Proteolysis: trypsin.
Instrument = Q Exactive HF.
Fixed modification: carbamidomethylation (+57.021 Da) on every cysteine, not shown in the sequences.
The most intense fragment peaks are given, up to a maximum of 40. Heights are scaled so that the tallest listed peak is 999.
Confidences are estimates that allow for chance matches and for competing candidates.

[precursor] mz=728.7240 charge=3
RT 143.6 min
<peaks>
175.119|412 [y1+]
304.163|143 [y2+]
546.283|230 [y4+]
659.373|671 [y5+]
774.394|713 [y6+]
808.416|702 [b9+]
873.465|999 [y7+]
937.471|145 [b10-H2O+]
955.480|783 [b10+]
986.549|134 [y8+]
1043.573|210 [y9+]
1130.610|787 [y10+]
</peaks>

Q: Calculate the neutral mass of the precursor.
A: That works out to 2183.150 Da: (m/z − 1.00728) × 3.

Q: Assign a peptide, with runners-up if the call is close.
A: TPTPGVSPAFVSGIVDLIEER
Conf.: secure, 99%

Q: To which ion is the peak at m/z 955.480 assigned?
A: The ion at m/z 955.480 is b10+, corresponding to the first 10 residues (TPTPGVSPAF), charge 1+.

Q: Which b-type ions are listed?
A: b9 and b10.

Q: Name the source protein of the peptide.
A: Coproporphyrin III ferrochelatase (cpfC, A0AAJ6AQV1, Microbacterium maritypicum), residues 331 to 351 (not unique: other genes encoding it, 2).